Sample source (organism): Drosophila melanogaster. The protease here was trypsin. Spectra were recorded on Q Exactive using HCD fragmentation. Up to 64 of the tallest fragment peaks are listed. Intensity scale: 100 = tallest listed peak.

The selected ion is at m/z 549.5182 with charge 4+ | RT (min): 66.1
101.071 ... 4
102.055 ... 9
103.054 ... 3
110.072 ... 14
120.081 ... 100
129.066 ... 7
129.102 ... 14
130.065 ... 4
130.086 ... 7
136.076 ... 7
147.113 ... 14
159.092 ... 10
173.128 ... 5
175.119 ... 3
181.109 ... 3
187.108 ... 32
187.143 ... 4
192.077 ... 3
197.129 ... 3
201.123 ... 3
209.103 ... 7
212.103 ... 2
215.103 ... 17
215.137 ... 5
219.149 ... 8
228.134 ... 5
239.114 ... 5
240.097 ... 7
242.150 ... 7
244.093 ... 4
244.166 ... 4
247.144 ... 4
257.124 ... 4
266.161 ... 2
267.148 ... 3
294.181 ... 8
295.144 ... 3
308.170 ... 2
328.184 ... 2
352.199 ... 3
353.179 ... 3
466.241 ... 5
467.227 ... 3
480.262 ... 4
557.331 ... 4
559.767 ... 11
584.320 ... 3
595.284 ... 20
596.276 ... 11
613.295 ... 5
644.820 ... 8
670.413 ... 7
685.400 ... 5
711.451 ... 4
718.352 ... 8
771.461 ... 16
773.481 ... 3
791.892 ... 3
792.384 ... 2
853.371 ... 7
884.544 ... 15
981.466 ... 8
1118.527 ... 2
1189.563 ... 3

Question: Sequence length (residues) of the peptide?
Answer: 17 residues long.

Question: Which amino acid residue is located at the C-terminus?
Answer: Lysine [K].

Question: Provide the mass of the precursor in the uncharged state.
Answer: Result 2194.044 Da; calc: (m/z − 1.00728) × 4.

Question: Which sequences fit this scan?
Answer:
- QQLNEFFVAHKDEEWFK	secure, 99%

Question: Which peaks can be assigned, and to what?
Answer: 101.071 is a1+, 102.055 is Imm-E, 110.072 is Imm-H, 120.081 is Imm-F, 129.102 is y1-H2O+, 130.086 is y1-NH3+, 147.113 is y1+, 159.092 is Imm-W, 181.109 is internal-AH-CO, 209.103 is internal-AH, 219.149 is internal-FV-CO, 228.134 is internal-LN, 239.114 is b2-H2O+, 240.097 is b2-NH3+, 242.150 is internal-QL, 244.093 is internal-NE, 247.144 is internal-FV, 257.124 is b2+, 266.161 is internal-HK, 267.148 is internal-FF-CO, 294.181 is y2+, 295.144 is internal-FF, 308.170 is internal-VAH, 352.199 is b3-H2O+, 353.179 is b3-NH3+, 466.241 is b4-H2O+, 467.227 is b4-NH3+, 480.262 is y3+, 559.767 is y8++, 595.284 is y9++, 613.295 is b5+, 644.820 is y10++, 718.352 is y11++, 791.892 is y12++, 853.371 is y6+, 981.466 is y7+, 1118.527 is y8+, 1189.563 is y9+